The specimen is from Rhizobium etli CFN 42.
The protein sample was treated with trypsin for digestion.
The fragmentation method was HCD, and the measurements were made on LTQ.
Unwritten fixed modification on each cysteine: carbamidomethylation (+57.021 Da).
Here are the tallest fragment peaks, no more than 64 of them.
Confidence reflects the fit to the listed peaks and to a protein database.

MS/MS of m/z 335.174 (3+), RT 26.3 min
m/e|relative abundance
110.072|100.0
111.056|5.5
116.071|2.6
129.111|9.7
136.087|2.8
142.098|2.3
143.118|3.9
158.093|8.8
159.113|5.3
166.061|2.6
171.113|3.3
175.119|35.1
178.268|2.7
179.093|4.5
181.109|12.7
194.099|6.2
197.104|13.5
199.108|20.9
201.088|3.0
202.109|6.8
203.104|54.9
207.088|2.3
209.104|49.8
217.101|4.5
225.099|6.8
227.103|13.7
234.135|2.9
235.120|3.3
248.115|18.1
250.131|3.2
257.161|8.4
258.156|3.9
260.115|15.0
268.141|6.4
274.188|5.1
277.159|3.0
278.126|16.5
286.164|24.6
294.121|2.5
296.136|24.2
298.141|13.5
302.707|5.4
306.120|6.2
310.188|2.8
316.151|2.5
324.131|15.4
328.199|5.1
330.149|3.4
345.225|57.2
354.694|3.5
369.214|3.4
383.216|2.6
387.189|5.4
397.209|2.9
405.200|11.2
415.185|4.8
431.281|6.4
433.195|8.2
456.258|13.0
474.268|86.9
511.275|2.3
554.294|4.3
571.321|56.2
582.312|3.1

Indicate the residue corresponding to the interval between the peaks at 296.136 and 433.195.
Spacing 137.059 -> histidine (H), residue mass 137.059.

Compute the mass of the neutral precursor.
(m/z − 1.00728) × 3 = 1002.500 Da.

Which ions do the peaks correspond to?
110.072 [immonium H]; 474.268 [y4]; 345.225 [y3]; 571.321 [y5]; 209.104 [b2]; 175.119 [y1]; 286.164 [y5 2+]; 296.136 [b3]; 199.108 [int. PE-CO]; 278.126 [b3-H2O]; 227.103 [int. PE]; 298.141 [int. PEA]; 197.104 [int. SH-CO]; 456.258 [y4-H2O]; 181.109 [a2]; 405.200 [a4]; 158.093 [y1-NH3]; 257.161 [y2-NH3]; 433.195 [b4]; 225.099 [int. SH]; 268.141 [a3]; 274.188 [y2]; 328.199 [y3-NH3]; 415.185 [b4-H2O]; 217.101 [b4 2+]; 554.294 [y5-NH3]; 143.118 [int. AV-CO]; 354.694 [y6 2+]; 330.149 [b6 2+]; 171.113 [int. AV]; 235.120 [int. HP]; 201.088 [int. EA]; 277.159 [y5-H2O 2+]; 397.209 [int. PEAV]; 207.088 [int. SH-H2O]

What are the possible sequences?
HASHPEAVR (0.99)

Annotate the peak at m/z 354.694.
m/z 354.694 is labelled y6 2+, which refers to the last 6 residues (HPEAVR), charge 2+.

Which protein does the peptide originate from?
4-deoxy-L-threo-5-hexosulose-uronate ketol-isomerase (kduI, Q2K139), residues 7 to 15.

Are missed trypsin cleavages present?
No missed cleavages.